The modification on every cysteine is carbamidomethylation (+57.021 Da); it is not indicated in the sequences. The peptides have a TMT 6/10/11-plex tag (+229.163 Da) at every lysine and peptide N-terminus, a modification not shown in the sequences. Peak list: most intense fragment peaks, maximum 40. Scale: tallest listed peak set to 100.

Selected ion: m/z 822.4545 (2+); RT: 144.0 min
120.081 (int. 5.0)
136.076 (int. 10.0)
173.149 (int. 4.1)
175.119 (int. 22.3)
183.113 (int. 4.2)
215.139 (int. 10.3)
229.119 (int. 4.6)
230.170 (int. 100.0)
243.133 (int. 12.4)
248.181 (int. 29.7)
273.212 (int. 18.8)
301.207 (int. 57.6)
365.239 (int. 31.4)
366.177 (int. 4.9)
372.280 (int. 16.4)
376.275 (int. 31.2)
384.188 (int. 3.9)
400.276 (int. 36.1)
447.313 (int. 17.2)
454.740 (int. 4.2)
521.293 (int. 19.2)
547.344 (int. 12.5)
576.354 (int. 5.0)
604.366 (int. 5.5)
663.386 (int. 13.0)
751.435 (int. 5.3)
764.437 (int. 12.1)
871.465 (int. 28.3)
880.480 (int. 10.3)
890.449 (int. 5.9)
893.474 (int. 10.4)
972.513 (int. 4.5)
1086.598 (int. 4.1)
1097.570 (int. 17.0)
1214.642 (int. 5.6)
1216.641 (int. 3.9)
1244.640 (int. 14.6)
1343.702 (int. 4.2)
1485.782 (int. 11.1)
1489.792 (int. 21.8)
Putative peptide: AVFGFETSEAK
Certainty: 0.99
Formula: C70[13C]8H120N14[15N]2O22
Monoisotopic mass: 1642.8972 Da
Bonds covered: 10 of 10
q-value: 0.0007
Protein match: Major vault protein (MVP, Q14764)
Taxon: Homo sapiens
Peak assignments:
120.081 (int. 5.0) = immonium F
136.076 (int. 10.0) = ?
173.149 (int. 4.1) = ?
175.119 (int. 22.3) = ?
183.113 (int. 4.2) = ?
215.139 (int. 10.3) = ?
229.119 (int. 4.6) = ?
230.170 (int. 100.0) = cleaved tag
243.133 (int. 12.4) = ?
248.181 (int. 29.7) = ?
273.212 (int. 18.8) = a1+
301.207 (int. 57.6) = b1+
365.239 (int. 31.4) = ?
366.177 (int. 4.9) = ?
372.280 (int. 16.4) = a2+
376.275 (int. 31.2) = y1+
384.188 (int. 3.9) = ?
400.276 (int. 36.1) = b2+
447.313 (int. 17.2) = y2+
454.740 (int. 4.2) = ?
521.293 (int. 19.2) = ?
547.344 (int. 12.5) = b3+
576.354 (int. 5.0) = y3+
604.366 (int. 5.5) = b4+
663.386 (int. 13.0) = y4+
751.435 (int. 5.3) = b5+
764.437 (int. 12.1) = y5+
871.465 (int. 28.3) = ?
880.480 (int. 10.3) = b6+
890.449 (int. 5.9) = ?
893.474 (int. 10.4) = y6+
972.513 (int. 4.5) = ?
1086.598 (int. 4.1) = ?
1097.570 (int. 17.0) = y8+
1214.642 (int. 5.6) = ?
1216.641 (int. 3.9) = ?
1244.640 (int. 14.6) = y9+
1343.702 (int. 4.2) = y10+
1485.782 (int. 11.1) = ?
1489.792 (int. 21.8) = ?

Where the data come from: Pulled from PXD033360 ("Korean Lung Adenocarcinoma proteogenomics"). Sampled organism(s): Homo sapiens. The sample: material: lung tissue; clinical group: never-smoker lung adenocarcinoma without EGFR or ALK alteration; extract: tryptic peptides, high-pH reversed-phase fraction, global proteome; fraction: 6. Cleavage enzyme: trypsin. Mass spectrometer: Q Exactive. Fragmentation method: HCD.